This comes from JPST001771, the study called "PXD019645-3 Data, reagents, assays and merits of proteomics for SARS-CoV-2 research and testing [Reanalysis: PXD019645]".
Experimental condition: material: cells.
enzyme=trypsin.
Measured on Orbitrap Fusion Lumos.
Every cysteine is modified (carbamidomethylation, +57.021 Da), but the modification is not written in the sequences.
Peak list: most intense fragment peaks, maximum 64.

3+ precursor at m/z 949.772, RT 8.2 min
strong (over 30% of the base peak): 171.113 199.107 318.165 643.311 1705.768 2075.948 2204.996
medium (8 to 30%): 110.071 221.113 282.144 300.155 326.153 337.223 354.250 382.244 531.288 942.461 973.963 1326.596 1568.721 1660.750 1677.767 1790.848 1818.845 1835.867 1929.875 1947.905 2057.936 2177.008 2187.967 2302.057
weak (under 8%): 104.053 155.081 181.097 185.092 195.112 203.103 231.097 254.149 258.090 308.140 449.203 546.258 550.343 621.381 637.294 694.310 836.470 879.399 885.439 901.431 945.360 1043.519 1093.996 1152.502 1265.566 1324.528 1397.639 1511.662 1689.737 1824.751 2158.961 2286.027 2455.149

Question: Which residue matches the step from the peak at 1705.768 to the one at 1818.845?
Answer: The difference is 113.077, which corresponds to leucine or isoleucine (L/I), residue mass 113.084.

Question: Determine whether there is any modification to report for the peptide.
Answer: The answer is no.

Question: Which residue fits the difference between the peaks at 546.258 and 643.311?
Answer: Gap of 97.053 observed, consistent with residue mass 97.053 for proline (P).

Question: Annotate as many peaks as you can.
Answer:
- y3, 318.165
- y6, 643.311
- b22, 2204.996
- int PT, 199.107
- b21, 2075.948
- b18, 1705.768
- int PT-CO, 171.113
- b4, 382.244
- b19, 1818.845
- a18, 1677.767
- b22-NH3, 2187.967
- int PPM, 326.153
- y2, 221.113
- y3-H2O, 300.155
- b20²⁺, 973.963
- a4, 354.250
- b21-H2O, 2057.936
- b23, 2302.057
- immonium H, 110.071
- b14, 1326.596
- a19, 1790.848
- b17, 1568.721
- a22, 2177.008
- b20-NH3, 1929.875
- b7, 621.381
- int PP, 195.112
- y2-H2O, 203.103
- int GPV, 254.149
- y5, 546.258
- immonium M, 104.053
- int PT-H2O, 181.097
- int GP, 155.081
- b22-H2O²⁺, 1093.996
- b9, 836.470
- b15, 1397.639
- b25²⁺, 1265.566
- b6, 550.343
- y4, 449.203
- b16, 1511.662
- b19-NH3²⁺, 901.431

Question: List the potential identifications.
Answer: KGPVPAATNGCTGDANGHLQEEPPMPTT
Assignment confidence: almost certain

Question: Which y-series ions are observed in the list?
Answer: y2, y3, y4, y5 and y6.

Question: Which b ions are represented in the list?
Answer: b4, b6, b7, b9, b14, b15, b16, b17, b18, b19, b20, b21, b22, b23 and b25.